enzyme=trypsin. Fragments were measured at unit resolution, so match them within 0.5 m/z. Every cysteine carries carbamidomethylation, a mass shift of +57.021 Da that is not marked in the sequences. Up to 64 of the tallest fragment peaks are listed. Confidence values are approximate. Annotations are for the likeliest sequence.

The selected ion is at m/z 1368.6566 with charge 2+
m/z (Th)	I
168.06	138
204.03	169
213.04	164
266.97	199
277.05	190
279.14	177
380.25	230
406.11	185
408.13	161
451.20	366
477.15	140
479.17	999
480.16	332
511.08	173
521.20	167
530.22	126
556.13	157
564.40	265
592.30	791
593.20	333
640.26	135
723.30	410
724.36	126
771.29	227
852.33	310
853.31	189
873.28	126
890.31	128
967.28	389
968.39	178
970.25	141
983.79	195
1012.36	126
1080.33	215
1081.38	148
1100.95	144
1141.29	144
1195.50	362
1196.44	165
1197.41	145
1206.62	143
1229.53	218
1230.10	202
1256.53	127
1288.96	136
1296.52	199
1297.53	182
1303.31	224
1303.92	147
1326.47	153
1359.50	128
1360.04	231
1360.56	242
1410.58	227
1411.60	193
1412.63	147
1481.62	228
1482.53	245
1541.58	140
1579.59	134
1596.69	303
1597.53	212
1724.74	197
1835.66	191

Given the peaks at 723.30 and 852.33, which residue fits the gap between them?
The match is glutamate (E): gap 129.03, residue mass 129.04.

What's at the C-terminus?
L/I, leucine or isoleucine.

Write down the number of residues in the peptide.
23 residues.

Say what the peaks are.
279.14: y2+ +FI; 408.13: y3+ +E; 771.29: y6+ +SFE; 1012.36: y8+ +QL; 1326.47: y11+ +ADK; 1541.58: y13+ +TN; 213.04: b2+ +VI; 479.17: b4+ +EH; 592.30: b5+ +I; 723.30: b6+ +M; 852.33: b7+ +E; 967.28: b8+ +D; 1080.33: b9+ +L; 1195.50: b10+ +D; 1296.52: b11+ +T; 1410.58: b12+ +N; 1481.62: b13+ +A; 1596.69: b14+ +D; 1724.74: b15+ +K; 1229.53: b21++; 1579.59: b14-NH3+; 451.20: a4+; 1359.50: precursor-H2O++; 480.16: b4+ isotope; 593.20: b5+ isotope; 724.36: b6+ isotope; 853.31: b7+ isotope; 968.39: b8+ isotope; 1081.38: b9+ isotope; 1196.44: b10+ isotope; 1297.53: b11+ isotope; 1411.60: b12+ isotope; 1482.53: b13+ isotope; 1597.53: b14+ isotope

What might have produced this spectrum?
VIEHIMEDLDTNADKQLSFEEFI - 0.99

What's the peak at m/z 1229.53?
You are looking at b21++ at m/z 1229.53, which corresponds to the first 21 residues (VIEHIMEDLDTNADKQLSFEE), charge 2+.

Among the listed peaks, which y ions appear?
y2, y3, y6, y8, y11 and y13.